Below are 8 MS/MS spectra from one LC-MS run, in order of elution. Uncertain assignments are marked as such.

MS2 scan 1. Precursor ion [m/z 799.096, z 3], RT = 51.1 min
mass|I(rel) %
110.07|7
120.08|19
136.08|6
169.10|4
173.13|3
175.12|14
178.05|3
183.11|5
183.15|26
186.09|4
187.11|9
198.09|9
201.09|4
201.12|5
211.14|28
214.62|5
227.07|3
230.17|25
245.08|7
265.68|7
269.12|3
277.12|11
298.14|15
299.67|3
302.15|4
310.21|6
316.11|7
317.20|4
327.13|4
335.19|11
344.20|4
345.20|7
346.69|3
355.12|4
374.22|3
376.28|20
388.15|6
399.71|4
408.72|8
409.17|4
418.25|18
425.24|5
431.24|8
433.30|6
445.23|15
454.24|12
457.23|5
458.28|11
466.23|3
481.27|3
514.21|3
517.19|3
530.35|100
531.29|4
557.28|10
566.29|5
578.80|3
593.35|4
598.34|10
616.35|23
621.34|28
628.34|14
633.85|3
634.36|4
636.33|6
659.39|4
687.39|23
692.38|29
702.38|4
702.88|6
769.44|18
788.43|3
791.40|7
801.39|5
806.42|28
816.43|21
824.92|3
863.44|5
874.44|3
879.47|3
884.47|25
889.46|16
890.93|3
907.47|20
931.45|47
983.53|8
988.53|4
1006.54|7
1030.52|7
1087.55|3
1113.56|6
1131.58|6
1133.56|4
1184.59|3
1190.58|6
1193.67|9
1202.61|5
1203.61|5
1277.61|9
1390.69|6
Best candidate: (tmt)-STPTAEDVTAPLVDE(-h2o)GAPGK(tmt) (0.80); or (tmt)-STPTAEDVTAPLVD(-h2o)EGAPGK(tmt) (0.10); or other (0.10)
Taxon: Homo sapiens
Ions assigned (best match):
230.17  whole tag
265.68  y3++
310.21  int. PLV
316.11  int. AED
317.20  b1
355.12  int. DE(-h2o)GA
376.28  y1
418.25  b2
425.24  int. PLVD
433.30  y2
514.21  int. PTAED
530.35  y3
598.34  b4-H2O
616.35  b4
659.39  a5
687.39  b5
769.44  y6
788.43  a6
816.43  b6
884.47  y7
931.45  b7
983.53  y8
1030.52  b8
1113.56  b9-H2O
1131.58  b9
1184.59  b10-H2O
1193.67  y10
1202.61  b10
1203.61  b10 iso1

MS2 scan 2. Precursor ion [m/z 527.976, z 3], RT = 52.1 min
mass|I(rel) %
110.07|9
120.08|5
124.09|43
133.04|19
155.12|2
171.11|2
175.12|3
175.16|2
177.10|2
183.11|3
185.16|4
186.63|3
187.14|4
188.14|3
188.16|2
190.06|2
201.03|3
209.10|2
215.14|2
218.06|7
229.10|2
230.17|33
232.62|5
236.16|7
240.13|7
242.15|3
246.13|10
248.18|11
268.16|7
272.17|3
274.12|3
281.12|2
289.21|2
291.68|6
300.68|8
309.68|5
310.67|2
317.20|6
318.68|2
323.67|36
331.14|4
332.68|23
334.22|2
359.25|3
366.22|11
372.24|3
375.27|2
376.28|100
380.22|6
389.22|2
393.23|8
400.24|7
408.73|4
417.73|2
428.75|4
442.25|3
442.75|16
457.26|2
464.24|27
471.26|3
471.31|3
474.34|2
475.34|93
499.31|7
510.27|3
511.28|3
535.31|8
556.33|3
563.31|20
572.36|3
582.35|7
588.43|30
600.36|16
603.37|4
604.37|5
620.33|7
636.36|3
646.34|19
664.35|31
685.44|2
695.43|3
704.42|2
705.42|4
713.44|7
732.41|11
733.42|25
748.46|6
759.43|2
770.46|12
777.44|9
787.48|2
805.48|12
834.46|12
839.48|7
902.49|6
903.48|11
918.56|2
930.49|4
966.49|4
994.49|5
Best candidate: (tmt)-SM(ox)VTLGC(cam)LVK(tmt) (0.99)
Ions assigned:
133.04  imm C(cam)
171.11  int. LG
187.14  int. TL-CO
190.06  int. GC(cam)-CO
215.14  int. TL
218.06  int. GC(cam)
230.17  whole tag
246.13  int. C(cam)L-CO
274.12  int. C(cam)L
289.21  a1
317.20  b1
331.14  int. LGC(cam)
359.25  y1-NH3
366.22  y4-NH3++
376.28  y1
400.24  b2-CH4SO
464.24  b2
475.34  y2
499.31  b3-CH4SO
535.31  a3
563.31  b3
588.43  y3
600.36  b4-CH4SO
636.36  a4
646.34  b4-H2O
664.35  b4
713.44  b5-CH4SO
748.46  y4
759.43  b5-H2O
770.46  b6-CH4SO
777.44  b5
805.48  y5
834.46  b6
918.56  y6
930.49  b7-CH4SO
966.49  a7
994.49  b7

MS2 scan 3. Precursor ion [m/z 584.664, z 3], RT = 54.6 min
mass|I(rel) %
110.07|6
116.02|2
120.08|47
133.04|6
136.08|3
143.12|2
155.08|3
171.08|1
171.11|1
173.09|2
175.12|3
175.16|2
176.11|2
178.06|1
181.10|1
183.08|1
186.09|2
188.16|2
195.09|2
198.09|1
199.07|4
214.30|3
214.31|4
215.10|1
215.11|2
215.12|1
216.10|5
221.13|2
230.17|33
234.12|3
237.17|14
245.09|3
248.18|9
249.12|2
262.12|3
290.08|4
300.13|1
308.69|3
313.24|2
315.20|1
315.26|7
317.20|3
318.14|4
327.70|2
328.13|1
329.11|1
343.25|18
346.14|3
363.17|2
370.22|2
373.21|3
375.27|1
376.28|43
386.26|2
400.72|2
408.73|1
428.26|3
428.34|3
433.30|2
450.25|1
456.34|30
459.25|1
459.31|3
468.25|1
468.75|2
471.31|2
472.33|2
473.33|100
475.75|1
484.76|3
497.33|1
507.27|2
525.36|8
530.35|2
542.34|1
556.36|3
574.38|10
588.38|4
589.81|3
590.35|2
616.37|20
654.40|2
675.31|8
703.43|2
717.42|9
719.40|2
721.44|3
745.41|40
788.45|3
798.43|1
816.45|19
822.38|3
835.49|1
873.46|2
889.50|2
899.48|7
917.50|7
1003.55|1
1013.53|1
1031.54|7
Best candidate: (tmt)-LIC(cam)EATNFTPK(tmt) (0.99)
Ions assigned:
120.08  imm F
133.04  imm C(cam)
155.08  int. AT-H2O
173.09  int. AT
198.09  int. TN-H2O
216.10  int. TN
221.13  int. FT-CO
230.17  whole tag
234.12  int. NF-CO
237.17  y2++
249.12  int. FT
262.12  int. NF
290.08  int. C(cam)E
315.26  a1
343.25  b1
363.17  int. TNF
376.28  y1
428.34  a2
456.34  b2
473.33  y2
556.36  y3-H2O
574.38  y3
588.38  a3
616.37  b3
703.43  y4-H2O
717.42  a4
721.44  y4
745.41  b4
788.45  a5
798.43  b5-H2O
816.45  b5
835.49  y5
889.50  a6
899.48  b6-H2O
917.50  b6
1003.55  a7
1013.53  b7-H2O
1031.54  b7

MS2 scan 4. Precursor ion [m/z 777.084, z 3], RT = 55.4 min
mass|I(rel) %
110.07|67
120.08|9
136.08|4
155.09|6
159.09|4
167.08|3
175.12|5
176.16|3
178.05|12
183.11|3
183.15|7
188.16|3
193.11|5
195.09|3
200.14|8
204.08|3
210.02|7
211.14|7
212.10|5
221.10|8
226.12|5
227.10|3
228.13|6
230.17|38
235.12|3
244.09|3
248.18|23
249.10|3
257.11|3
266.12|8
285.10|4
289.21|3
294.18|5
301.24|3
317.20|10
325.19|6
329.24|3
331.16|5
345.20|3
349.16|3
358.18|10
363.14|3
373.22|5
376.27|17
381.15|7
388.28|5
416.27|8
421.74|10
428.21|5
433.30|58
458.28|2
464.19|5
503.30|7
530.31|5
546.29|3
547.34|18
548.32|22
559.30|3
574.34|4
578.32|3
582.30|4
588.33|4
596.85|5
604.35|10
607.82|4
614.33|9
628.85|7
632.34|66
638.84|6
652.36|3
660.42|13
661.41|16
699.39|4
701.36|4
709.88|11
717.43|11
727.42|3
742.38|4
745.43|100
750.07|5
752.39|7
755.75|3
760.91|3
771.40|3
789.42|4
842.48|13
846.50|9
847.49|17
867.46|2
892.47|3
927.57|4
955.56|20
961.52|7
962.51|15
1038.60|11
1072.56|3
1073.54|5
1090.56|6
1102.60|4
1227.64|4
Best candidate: (tmt)-SVSELPIM(ox)HQDWLN(deam)GK(tmt) (0.90)
Ions assigned:
110.07  imm H
159.09  imm W
183.15  int. LP-CO
211.14  int. LP
230.17  whole tag
244.09  int. QD
257.11  int. M(ox)H-CO
266.12  int. HQ
285.10  int. M(ox)H
289.21  a1
317.20  b1
358.18  int. PIM(ox)
376.27  y1
381.15  int. HQD
388.28  a2
416.27  b2
433.30  y2
503.30  b3
530.31  y3-H2O
548.32  y3
604.35  a4
632.34  b4
661.41  y4
717.43  a5
727.42  b5-H2O
745.43  b5
755.75  precursor-CH4SO+++
771.40  precursor-NH3+++
842.48  b6
847.49  y5
927.57  a7
955.56  b7
962.51  y6
1038.60  b8-CH4SO
1072.56  y7-H2O
1073.54  y7-NH3
1090.56  y7
1102.60  b8
1227.64  y8

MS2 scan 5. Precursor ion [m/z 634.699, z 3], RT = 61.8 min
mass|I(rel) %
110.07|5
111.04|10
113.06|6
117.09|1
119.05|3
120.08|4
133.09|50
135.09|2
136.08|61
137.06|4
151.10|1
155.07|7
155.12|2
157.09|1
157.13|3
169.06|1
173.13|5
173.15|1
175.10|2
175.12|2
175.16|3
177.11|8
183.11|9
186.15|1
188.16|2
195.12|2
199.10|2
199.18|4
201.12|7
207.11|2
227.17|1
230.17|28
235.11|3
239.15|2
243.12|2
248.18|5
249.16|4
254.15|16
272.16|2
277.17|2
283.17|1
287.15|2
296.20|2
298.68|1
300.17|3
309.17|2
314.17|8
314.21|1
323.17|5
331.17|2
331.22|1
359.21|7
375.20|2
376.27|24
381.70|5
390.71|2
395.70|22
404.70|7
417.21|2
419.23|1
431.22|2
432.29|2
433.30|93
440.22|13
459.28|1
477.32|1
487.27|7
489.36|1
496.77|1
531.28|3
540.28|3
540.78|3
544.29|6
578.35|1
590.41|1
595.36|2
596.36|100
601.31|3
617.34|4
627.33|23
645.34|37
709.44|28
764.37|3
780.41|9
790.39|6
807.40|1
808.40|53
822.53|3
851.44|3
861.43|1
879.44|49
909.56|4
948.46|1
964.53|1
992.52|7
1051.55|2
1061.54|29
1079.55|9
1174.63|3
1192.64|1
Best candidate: (tmt)-EQGTYALSLIYGK(tmt) isolated at M+1 (0.99)
Taxon: Homo sapiens
Ions assigned:
136.08  imm Y
173.13  int. LS-CO
183.11  int. LS-H2O
199.18  int. LI-CO
201.12  int. LS
207.11  int. YA-CO
227.17  int. LI
230.17  whole tag
235.11  int. YA
254.15  int. ALS-H2O
272.16  int. ALS
296.20  int. LSL-H2O
298.68  y3++
314.21  int. LSL
331.22  a1
359.21  b1
376.27  y1
433.30  y2
459.28  a2
487.27  b2
544.29  b3
578.35  y3-H2O
596.36  y3
617.34  a4
627.33  b4-H2O
645.34  b4
709.44  y4
780.41  a5
790.39  b5-H2O
808.40  b5
822.53  y5
851.44  a6
861.43  b6-H2O
879.44  b6
909.56  y6
964.53  a7
992.52  b7
1051.55  a8
1061.54  b8-H2O
1079.55  b8
1174.63  b9-H2O
1192.64  b9

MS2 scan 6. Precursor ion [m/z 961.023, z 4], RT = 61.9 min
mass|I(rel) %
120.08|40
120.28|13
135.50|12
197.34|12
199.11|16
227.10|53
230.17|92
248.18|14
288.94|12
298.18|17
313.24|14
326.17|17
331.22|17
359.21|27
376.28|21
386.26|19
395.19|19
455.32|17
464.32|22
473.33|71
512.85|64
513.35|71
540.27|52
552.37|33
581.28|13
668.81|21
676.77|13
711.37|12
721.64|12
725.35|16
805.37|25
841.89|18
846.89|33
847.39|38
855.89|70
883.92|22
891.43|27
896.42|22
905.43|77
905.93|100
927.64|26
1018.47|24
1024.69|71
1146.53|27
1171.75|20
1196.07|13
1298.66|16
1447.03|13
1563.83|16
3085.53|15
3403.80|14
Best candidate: (tmt)-DC(cam)GC(cam)K(tmt)PC(cam)IC(cam)TVPEVSSVFIFPPK(tmt)PK(tmt) isolated at M+2 (0.99)
Ions assigned:
120.08  imm F
199.11  int. PE-CO
227.10  int. PE
230.17  whole tag
298.18  int. TVP
326.17  int. VPE
376.28  y1
455.32  y2-H2O
464.32  y4++
473.33  y2
512.85  y5++
513.35  y5++ iso1
540.27  b5++
552.37  int. PPK(tmt)
668.81  b7++
725.35  b8++
805.37  b9++
846.89  b10-H2O++
847.39  b10-NH3++
855.89  b10++
896.42  b11-H2O++
905.43  b11++
905.93  b11++ iso1
927.64  y4
1018.47  b13++
1024.69  y5
1146.53  b16-NH3++
1171.75  y6
1196.07  b17-NH3++

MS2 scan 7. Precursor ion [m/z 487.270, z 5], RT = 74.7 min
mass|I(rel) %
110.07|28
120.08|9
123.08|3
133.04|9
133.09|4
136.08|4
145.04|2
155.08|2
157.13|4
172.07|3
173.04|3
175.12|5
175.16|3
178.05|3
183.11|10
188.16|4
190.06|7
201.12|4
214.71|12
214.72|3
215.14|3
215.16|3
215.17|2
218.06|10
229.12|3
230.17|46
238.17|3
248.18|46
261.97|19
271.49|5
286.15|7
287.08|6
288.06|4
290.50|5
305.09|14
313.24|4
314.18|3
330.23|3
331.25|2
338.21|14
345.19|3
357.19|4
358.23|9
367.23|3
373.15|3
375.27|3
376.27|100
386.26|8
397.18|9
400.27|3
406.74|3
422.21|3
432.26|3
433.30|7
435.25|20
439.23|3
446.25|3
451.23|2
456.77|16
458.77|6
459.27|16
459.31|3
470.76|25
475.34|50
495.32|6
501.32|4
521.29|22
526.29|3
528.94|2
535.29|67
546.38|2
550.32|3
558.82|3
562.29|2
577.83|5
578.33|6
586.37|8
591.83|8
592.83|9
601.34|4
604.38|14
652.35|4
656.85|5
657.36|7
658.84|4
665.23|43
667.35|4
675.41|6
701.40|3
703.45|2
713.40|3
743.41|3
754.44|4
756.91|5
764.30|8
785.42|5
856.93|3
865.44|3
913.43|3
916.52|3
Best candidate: C(cam)GSLGNIHHK(tmt)PGGGQVEVK(tmt) (0.90)
Taxon: Homo sapiens
Ions assigned:
110.07  imm H
133.04  a1
172.07  int. GGG
190.06  a2
218.06  b2
230.17  whole tag
238.17  y2++
287.08  b3-H2O
305.09  b3
376.27  y1
397.18  int. PGGGQ
422.21  int. GNIH
475.34  y2
550.32  y9++
586.37  y3-H2O
604.38  y3
658.84  b10-NH3++
667.35  b10++
703.45  y4
856.93  b15-NH3++
865.44  b15++

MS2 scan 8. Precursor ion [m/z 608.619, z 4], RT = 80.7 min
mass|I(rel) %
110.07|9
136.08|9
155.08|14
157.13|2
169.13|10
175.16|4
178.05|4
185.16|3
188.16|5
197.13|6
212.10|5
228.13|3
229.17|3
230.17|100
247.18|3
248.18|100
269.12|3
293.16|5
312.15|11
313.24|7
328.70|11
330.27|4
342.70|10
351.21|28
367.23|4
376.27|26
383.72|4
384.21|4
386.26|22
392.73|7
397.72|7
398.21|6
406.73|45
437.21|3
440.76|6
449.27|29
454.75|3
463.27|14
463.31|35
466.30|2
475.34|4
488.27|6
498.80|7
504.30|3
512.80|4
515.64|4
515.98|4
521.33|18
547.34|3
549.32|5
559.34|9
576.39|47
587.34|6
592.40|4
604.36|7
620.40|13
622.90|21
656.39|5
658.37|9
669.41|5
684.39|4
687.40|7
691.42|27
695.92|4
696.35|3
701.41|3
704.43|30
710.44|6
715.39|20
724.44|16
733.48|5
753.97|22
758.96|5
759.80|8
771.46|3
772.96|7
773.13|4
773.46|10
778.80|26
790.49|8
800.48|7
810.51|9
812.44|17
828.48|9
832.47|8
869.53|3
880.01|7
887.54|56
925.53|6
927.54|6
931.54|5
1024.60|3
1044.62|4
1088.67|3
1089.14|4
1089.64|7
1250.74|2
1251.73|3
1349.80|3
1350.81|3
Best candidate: (tmt)-PGGGSVQIVYK(tmt)PVDLSK(tmt) (0.99)
Taxon: Homo sapiens
Ions assigned:
136.08  imm Y
230.17  whole tag
312.15  int. PVD
376.27  y1
463.31  y2
576.39  y3
604.36  precursor-NH3++++
620.40  int. VYK(tmt)
622.90  y7++
656.39  a6
669.41  int. K(tmt)PVD
684.39  b6
691.42  y4
695.92  y8-NH3++
704.43  y8++
733.48  int. IVYK(tmt)
753.97  y9++
772.96  b11++
773.46  y5-NH3
790.49  y5
810.51  y10++
812.44  b7
869.53  y6-H2O
887.54  y6
925.53  b8
1024.60  b9

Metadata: The sample comes from Homo sapiens. Conditions of this sample: treatment: in vitro phosphorylation by ZAP70. Protease used: trypsin.